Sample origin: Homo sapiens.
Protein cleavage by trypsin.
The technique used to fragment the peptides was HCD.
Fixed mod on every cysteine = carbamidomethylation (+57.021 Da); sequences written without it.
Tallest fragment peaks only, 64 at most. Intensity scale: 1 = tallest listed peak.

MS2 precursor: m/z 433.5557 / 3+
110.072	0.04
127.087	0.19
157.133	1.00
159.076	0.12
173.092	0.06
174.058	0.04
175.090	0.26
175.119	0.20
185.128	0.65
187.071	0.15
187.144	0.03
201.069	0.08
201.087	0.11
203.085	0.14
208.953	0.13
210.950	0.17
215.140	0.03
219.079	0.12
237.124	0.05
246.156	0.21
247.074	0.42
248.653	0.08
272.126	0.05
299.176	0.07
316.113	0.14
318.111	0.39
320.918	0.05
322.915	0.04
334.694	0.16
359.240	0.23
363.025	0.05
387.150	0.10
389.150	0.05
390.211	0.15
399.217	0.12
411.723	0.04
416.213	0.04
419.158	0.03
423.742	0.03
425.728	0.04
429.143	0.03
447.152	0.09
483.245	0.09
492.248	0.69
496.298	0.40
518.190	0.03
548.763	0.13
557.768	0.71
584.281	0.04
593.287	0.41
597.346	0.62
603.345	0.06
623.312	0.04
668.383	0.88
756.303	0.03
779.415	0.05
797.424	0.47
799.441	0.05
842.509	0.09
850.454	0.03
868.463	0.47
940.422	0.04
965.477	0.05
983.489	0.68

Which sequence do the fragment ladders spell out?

The uncharged mass of the precursor at m/z 433.5557 (3+) is 1297.645 Da.

Reading from the C-terminal end, the y series starts at water plus a proton (19.018):
y1 175.119: +156.101 = R
y2 246.156: +71.037 = A
y3 359.240: +113.084 = L/I
y4 496.298: +137.058 = H
y5 597.346: +101.048 = T
y6 668.383: +71.037 = A
y7 797.424: +129.041 = tentatively E
y8 868.463: +71.039 = A
y9 983.489: +115.026 = D
What remains between the final y ion and the whole peptide (MH+)? 315.16 = a gap, not read here

Stepping through the b ions from the N-terminus, beginning from a proton (1.007):
b2 185.128: +184.121 = a gap, perhaps A + L/I
b? 940.422: +755.294 = a gap, not read here
Taking water and the last b ion from MH+ leaves 340.22 = a gap, not read here

From b 185.128, y 983.489 and the neutral mass: 131.04 = M

Together the steps give {184.121}MDA{129.041}ATHLAR, with each open stretch written as its mass. L = Leu or Ile.

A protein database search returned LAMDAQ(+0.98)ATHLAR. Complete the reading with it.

Gap 184.121 -> LA (184.121)
Gap 129.041 -> Q(+0.98) (129.043)
The peptide's calculated mass is 1297.645 Da.

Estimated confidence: 0.99
Peak labels: 157.133 (a2); 668.383 (y6); 557.768 (y10++); 492.248 (y9++); 983.489 (y9); 185.128 (b2); 597.346 (y5); 797.424 (y7); 868.463 (y8); 247.074 (int. MD); 593.287 (y11++); 496.298 (y4); 318.111 (int. AMD); 175.090 (int. AM-CO); 359.240 (y3); 246.156 (y2); 175.119 (y1); 334.694 (y6++); 187.071 (int. DA); 390.211 (y7-H2O++); 316.113 (int. DAQ(+0.98)); 203.085 (int. AM); 548.763 (y10-H2O++); 399.217 (y7++); 159.076 (int. DA-CO); 219.079 (int. MD-CO); 201.087 (int. AQ(+0.98)); 387.150 (int. DAQ(+0.98)A); 447.152 (int. MDAQ(+0.98)); 483.245 (y9-H2O++); 248.653 (y4++); 299.176 (y5++); 173.092 (int. AT); 272.126 (int. AQ(+0.98)A); 389.150 (int. AMDA); 965.477 (y9-H2O); 779.415 (y7-H2O); 425.728 (y8-H2O++); 584.281 (y11-H2O++); 940.422 (b9); 110.072 (Imm-H); 850.454 (y8-H2O)